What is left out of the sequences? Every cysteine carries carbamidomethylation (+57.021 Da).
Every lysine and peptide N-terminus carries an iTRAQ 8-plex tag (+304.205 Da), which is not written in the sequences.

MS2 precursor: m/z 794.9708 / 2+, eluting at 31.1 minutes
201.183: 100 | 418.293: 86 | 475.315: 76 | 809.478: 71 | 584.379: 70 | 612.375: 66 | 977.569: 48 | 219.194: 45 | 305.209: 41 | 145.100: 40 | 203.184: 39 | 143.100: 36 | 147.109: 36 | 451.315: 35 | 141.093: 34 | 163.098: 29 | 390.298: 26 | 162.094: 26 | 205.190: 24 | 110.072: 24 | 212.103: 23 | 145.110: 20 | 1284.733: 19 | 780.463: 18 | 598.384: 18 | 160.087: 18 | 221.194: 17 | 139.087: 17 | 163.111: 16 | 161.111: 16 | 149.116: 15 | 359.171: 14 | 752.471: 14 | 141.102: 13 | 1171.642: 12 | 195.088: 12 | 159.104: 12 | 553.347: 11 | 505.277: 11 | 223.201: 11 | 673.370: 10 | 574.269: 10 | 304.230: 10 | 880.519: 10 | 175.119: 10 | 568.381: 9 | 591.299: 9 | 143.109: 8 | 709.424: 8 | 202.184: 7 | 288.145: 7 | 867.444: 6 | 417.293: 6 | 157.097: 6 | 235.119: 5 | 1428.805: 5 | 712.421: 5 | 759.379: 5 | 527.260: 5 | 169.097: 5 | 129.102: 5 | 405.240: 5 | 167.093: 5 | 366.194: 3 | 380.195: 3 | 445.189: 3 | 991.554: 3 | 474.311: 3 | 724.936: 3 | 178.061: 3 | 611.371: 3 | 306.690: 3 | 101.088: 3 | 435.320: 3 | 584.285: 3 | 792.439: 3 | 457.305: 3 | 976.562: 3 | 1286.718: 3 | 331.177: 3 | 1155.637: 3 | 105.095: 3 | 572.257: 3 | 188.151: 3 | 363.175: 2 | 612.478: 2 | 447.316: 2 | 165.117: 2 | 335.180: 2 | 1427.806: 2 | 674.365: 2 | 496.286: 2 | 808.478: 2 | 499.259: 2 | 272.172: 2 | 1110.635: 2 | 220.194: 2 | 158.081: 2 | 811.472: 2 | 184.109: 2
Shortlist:
1) IGHPAPNFK: 0.99
PTMs: only the fixed ones
Elemental formula: C60[13C]14H117N19[15N]2O17
Explained intensity: 44%
Bonds covered: 8 of 8
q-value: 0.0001
Protein match: Peroxiredoxin-1 (PRDX1, Q06830)
Residues: 8-16
Order taken from the database: none
Labelled peaks: immonium H 110.072, tag ion 305.209, int(PNF) 359.171, int(GHPA) 363.175, a1 390.298, y4(2+) 405.240, b1 418.293, a2 447.316, y1 451.315, b2-H2O 457.305, b2 475.315, b7(2+) 496.286, int(PAPNF) 527.260, a3 584.379, y2 598.384, b3 612.375, b4 709.424, y3 712.421, a5 752.471, b5 780.463, y4-NH3 792.439, y4 809.478, y5 880.519, y6 977.569, b7 991.554, y8 1171.642

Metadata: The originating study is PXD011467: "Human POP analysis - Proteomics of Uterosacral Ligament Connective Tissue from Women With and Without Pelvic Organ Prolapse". The biological material was derived from Homo sapiens. The study looks for proteins that differ in uterosacral ligament connective tissue between women with pelvic organ prolapse and control women. Tissue from four prolapse patients and four controls was labelled with iTRAQ, and the labelled samples were pooled and analysed together; candidates were checked by western blot. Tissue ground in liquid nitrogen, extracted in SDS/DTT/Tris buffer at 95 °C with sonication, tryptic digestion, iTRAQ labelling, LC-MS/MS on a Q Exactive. Sample details: material: uterosacral ligament connective tissue. Digestion: trypsin. Run on Q Exactive.